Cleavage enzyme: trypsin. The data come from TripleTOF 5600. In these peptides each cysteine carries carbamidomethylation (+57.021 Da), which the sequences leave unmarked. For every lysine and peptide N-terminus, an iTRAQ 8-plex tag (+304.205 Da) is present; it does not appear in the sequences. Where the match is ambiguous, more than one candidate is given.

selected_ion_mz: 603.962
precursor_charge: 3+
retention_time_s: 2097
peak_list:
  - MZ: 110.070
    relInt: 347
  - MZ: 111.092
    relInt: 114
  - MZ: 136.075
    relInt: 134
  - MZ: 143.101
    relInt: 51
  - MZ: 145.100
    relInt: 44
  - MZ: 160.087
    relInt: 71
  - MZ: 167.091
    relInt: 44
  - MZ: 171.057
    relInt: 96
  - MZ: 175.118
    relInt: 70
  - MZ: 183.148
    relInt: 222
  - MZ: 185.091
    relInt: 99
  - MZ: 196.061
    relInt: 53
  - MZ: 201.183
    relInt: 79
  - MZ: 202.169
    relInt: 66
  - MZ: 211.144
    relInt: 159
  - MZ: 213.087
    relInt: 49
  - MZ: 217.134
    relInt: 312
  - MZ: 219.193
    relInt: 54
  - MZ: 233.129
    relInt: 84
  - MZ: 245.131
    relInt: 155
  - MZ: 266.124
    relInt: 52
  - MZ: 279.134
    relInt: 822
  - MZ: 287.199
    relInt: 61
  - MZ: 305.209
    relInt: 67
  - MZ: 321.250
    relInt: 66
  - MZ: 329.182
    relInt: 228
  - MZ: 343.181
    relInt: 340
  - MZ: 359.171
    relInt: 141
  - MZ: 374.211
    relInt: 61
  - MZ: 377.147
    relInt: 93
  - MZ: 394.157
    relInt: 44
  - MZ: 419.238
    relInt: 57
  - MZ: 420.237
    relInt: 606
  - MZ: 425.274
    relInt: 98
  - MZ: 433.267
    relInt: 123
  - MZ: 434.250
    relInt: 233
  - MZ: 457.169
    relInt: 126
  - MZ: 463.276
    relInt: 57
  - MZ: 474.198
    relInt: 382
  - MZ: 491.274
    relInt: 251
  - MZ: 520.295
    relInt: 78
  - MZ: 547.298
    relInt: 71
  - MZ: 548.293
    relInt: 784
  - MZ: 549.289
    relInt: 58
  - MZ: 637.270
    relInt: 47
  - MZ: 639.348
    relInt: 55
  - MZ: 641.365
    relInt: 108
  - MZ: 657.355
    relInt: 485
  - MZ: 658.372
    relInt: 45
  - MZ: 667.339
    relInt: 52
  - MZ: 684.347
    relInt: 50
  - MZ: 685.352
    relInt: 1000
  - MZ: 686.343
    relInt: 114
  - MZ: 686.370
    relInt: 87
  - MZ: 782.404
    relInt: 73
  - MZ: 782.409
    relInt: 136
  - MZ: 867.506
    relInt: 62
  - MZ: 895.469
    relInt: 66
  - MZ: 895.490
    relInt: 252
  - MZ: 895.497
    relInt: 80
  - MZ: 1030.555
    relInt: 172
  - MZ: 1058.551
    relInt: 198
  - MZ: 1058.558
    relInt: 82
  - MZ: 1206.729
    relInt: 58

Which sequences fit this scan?
DAGHPLYPFNDPY, very high

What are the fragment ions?
y2 at 279.134; y3 at 394.157; b1 at 420.237; b2 at 491.274; b3 at 548.293; b4 at 685.352; b4 2+ at 343.181; b5 at 782.409; b6 at 895.497; b7 at 1058.558; y5-H2O at 637.270; b4-H2O at 667.339; a2 at 463.276; a3 at 520.295; a4 at 657.355; a7 at 1030.555; internal-PL-CO at 183.148; internal-DP-CO at 185.091; internal-PL at 211.144; internal-DP at 213.087; internal-AGH at 266.124; internal-PFN at 359.171; internal-FND at 377.147; internal-PFND at 474.198; imm(H) at 110.070; imm(Y) at 136.075; cleaved tag at 305.209

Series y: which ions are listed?
y2 and y3.

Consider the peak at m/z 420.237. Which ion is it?
At m/z 420.237: b1, corresponding to the first residue (D), charge 1+.

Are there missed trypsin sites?
No missed cleavages.

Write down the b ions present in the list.
b1, b2, b3, b4, b5, b6 and b7.